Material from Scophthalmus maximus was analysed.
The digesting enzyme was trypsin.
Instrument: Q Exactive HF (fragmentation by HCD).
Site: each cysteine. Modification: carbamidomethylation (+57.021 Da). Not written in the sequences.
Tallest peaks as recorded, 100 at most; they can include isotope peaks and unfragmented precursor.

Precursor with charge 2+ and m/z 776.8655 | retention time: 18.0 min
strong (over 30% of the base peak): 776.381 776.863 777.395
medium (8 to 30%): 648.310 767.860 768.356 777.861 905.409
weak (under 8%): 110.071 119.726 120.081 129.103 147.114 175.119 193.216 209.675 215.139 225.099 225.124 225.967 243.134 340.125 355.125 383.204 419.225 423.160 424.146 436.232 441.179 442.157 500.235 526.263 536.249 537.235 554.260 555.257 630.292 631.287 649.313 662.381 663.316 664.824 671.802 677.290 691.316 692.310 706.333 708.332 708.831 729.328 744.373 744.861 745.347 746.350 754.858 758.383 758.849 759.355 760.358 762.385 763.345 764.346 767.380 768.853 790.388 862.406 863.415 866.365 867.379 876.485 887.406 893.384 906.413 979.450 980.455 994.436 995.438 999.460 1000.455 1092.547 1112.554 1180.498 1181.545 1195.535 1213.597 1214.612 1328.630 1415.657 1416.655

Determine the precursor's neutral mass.
1551.716 Da, calculated as (m/z − 1.00728) × 2.

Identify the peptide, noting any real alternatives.
HSDTLHVDPDNFR
Probability correct: 99%

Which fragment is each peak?
776.863  parent++
648.310  y5
905.409  b8
767.860  parent-H2O++
768.356  parent-H2O++ M+1
110.071  imm(H)
999.460  y8
649.313  y5 M+1
436.232  y3
763.345  y6
862.406  y7
554.260  b5
906.413  b8 M+1
225.099  b2
1000.455  y8 M+1
691.316  b6
175.119  y1
708.332  y12++
790.388  b7
764.346  y6 M+1
1213.597  y10
1415.657  y12
536.249  b5-H2O
1112.554  y9
340.125  b3
768.853  parent-H2O++ M+2
1328.630  y11
526.263  a5
863.415  y7 M+1
664.824  y11++
441.179  b4
631.287  y5-NH3
442.157  int. DPDN
887.406  b8-H2O
708.831  y12++ M+1
215.139  int. TL
500.235  y8++
1416.655  y12 M+1
630.292  y5-H2O
120.081  imm(F)
423.160  b4-H2O

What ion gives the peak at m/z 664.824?
m/z 664.824 is labelled y11++, which refers to the last 11 residues (DTLHVDPDNFR), charge 2+.